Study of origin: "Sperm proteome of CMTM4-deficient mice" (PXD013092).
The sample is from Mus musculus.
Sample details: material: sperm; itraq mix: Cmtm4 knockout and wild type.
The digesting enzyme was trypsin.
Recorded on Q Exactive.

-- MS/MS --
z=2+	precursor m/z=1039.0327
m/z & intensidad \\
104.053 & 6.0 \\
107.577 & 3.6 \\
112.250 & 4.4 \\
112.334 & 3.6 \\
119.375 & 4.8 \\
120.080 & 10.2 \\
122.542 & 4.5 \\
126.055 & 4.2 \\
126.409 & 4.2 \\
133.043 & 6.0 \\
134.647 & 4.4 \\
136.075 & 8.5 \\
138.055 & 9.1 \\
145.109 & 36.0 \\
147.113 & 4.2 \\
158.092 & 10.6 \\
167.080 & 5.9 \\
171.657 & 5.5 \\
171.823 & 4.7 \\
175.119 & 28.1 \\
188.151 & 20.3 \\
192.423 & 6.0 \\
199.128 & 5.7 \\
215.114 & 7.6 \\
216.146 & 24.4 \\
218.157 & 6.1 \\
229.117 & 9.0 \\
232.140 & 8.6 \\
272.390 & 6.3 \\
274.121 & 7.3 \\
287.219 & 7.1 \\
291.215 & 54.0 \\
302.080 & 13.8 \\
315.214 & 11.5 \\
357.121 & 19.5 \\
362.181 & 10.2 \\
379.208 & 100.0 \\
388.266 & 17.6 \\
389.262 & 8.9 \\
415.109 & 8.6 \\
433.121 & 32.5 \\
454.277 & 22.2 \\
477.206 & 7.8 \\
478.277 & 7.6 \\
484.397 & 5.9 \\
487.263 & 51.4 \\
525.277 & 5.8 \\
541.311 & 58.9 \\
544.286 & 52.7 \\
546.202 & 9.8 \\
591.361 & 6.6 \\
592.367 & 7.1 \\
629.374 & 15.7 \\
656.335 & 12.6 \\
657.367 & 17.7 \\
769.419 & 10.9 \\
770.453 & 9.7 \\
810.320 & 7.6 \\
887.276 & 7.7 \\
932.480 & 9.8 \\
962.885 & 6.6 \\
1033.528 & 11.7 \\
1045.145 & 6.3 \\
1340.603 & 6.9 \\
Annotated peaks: y1 +K[iTRAQ4plex] (291.215) | y2 +Y (454.277) | y3 +S (541.311) | y4 +D (656.335) | y5 +I (769.419) | y6 +Y (932.480) | y7 +T (1033.528) | b1 +[iTRAQ4plex]-A (216.146) | b2 +V (315.214) | b4 +GD (487.263) | b5 +G (544.286) | b6 +I (657.367) | b7 +L (770.453) | a1 (188.151) | a2 (287.219) | a6 (629.374) | int. ID (229.117) | int. LC[Carbamidomethyl] (274.121) | imm C(cam) (133.043) | imm Y (136.075) | tag ion (145.109)
Call: [iTRAQ4plex]-AVGDGILC[Carbamidomethyl]NTYIDSYK[iTRAQ4plex] [99%]
PTMs: an iTRAQ 4-plex tag on the N-terminus, carbamidomethylation on C8 and an iTRAQ 4-plex tag on K16 | Calculated mass: 2076.0441 Da | Organism: Mus musculus | Neutral mass: 2076.051 Da | Stretches of unproven order: G3-D4, C8-N9